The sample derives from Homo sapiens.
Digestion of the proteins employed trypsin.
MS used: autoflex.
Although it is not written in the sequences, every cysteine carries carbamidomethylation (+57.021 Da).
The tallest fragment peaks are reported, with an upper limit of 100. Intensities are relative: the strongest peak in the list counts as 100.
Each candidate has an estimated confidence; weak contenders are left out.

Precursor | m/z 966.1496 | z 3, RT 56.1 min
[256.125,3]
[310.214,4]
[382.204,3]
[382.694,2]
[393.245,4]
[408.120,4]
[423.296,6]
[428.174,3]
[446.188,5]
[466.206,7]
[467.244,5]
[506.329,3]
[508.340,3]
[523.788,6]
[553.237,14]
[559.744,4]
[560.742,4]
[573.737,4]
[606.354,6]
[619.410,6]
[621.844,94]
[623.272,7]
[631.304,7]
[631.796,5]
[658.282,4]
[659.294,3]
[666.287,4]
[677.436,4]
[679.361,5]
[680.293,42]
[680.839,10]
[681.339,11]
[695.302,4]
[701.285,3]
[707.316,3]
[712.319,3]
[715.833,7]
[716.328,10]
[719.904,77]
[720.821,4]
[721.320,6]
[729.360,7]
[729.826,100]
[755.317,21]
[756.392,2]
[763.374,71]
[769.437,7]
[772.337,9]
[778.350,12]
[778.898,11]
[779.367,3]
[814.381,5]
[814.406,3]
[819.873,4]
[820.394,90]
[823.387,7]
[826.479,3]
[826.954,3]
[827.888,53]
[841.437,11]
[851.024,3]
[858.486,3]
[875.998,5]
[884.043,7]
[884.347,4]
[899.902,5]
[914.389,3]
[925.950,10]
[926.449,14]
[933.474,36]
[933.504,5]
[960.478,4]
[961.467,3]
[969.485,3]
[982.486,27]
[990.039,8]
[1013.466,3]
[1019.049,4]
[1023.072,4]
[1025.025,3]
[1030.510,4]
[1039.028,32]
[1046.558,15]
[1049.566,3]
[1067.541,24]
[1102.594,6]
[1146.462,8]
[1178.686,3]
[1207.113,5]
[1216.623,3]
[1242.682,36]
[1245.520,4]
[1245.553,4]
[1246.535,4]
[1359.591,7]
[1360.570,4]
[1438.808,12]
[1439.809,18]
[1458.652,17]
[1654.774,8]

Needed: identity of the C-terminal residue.
The residue is arginine (R).

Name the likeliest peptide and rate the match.
DSDKPET(+79.97)PPVVNVPVPVLIGPISGM(+15.99)SR
Estimated probability: 95%

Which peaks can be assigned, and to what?
466.21 (y4+); 553.24 (y5+); 763.37 (y7+); 820.39 (y8+); 933.47 (y9+); 467.24 (y9++); 1046.56 (y10+); 523.79 (y10++); 1242.68 (y12+); 621.84 (y12++); 1438.81 (y14+); 719.90 (y14++); 769.44 (y15++); 876.00 (y17++); 446.19 (b4+); 1146.46 (b10+); 573.74 (b10++); 1245.55 (b11+); 623.27 (b11++); 1359.59 (b12+); 680.29 (b12++); 1458.65 (b13+); 729.83 (b13++); 778.35 (b14++); 1654.77 (b15+); 827.89 (b15++); 925.95 (b17++); 982.49 (b18++); 1039.03 (b19++); 1067.54 (b20++); 756.39 (y8-CH4SO+); 1178.69 (y12-CH4SO+); 428.17 (b4-H2O+); 755.32 (b7-H3PO4+); 631.30 (b12-H3PO4++); 680.84 (b13-H3PO4++); 720.82 (b13-H2O++); 721.32 (b13-NH3++); 729.36 (b14-H3PO4++); 778.90 (b15-H3PO4++); 990.04 (b19-H3PO4++); 1030.51 (b19-NH3++); 1207.11 (b23-H2O++); 933.50 (precursor-H3PO4+++); 960.48 (precursor-NH3+++); 310.21 (int(PVL)); 393.25 (int(PPVV)); 423.30 (int(PVLI)); 506.33 (int(PVPVL)); 606.35 (int(PPVVNV)); 701.29 (int(PET(+79.97)PPV)); 681.34 (b13-H3PO4++ isotope); 926.45 (b17++ isotope); 1439.81 (y14+ isotope)

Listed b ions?
b4, b10, b11, b12, b13, b14, b15, b17, b18, b19 and b20.

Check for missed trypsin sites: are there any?
Missed cleavages: none.

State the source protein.
Protein MON2 homolog (MON2, Q7Z3U7), residues 1181 to 1207.